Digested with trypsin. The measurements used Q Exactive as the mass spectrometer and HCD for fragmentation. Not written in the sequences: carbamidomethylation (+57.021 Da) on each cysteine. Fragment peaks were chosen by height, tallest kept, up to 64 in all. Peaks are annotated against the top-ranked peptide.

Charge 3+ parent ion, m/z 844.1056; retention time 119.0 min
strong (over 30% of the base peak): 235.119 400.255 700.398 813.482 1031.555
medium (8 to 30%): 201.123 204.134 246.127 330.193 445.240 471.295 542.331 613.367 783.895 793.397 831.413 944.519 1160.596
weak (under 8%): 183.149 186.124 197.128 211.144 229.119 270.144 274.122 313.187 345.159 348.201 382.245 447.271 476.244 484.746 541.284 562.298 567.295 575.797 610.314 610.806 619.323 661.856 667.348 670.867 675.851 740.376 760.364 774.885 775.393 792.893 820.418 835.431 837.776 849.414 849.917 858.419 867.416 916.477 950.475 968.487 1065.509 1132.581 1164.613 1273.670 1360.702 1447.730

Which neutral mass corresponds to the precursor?
The m/z less the proton mass (1.00728), all multiplied by 3, is 2529.295 Da.

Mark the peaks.
204.134 [y2 +GK] | 400.255 [y4 +PV] | 471.295 [y5 +A] | 542.331 [y6 +A] | 613.367 [y7 +A] | 700.398 [y8 +S] | 235.119 [b2 +HP] | 348.201 [b3 +L] | 447.271 [b4 +V] | 562.298 [b5 +D] | 968.487 [b8 +KYD] | 484.746 [b8^2+] | 541.284 [b9^2+ +L] | 792.893 [b14^2+] | 186.124 [y2-H2O] | 382.245 [y4-H2O] | 330.193 [b3-H2O] | 950.475 [b8-H2O] | 575.797 [b10-H2O^2+] | 675.851 [b12-H2O^2+] | 740.376 [b13-H2O^2+] | 783.895 [b14-H2O^2+] | 183.149 [PL-CO internal] | 197.128 [PV internal] | 201.123 [LS internal] | 211.144 [PL internal] | 229.119 [DL internal]

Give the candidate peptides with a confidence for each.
{"HPLVDKYDLSSLESM[Oxidation]VSAAAPVGK": 0.90}

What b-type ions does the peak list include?
b2, b3, b4, b5, b8, b9 and b14.

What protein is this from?
Luciferin 4-monooxygenase (NEMVEDRAFT_v1g194945, A7SZA8), residues 321 to 344.